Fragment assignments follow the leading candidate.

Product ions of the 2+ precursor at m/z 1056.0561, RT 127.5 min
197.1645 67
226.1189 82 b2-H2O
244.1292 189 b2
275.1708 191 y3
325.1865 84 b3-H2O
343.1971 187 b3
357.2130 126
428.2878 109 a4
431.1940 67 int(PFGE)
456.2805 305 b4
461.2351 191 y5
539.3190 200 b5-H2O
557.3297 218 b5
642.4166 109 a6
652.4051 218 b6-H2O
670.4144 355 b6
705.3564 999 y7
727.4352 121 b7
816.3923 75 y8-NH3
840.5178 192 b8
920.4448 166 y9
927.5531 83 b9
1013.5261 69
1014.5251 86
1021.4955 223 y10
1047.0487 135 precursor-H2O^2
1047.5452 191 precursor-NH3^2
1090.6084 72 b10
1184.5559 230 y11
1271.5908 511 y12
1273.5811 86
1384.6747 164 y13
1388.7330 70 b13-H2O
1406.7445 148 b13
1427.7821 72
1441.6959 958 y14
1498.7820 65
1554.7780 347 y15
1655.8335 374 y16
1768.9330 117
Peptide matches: {"KDVLTIGLSYTSQPFGEGAK": "confident"}
Precursor mass error: +1.4 ppm; Matched intensity: 92%; Backbone bonds with an ion: 13 of 19; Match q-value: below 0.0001; From protein: Porin (aq_1862, O67714)

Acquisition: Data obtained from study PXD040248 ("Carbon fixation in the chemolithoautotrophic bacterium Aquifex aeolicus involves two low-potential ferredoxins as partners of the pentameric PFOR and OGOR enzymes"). The biological source of the sample is Aquifex aeolicus. Sample conditions: strain: VF5; material: cells; medium: SME mineral medium with thiosulfate under H2/CO2; time: late exponential phase; extract: total protein extract (5% SDS), S-Trap digestion. The protein sample was treated with trypsin for digestion. Which instrument and fragmentation? Q Exactive and HCD.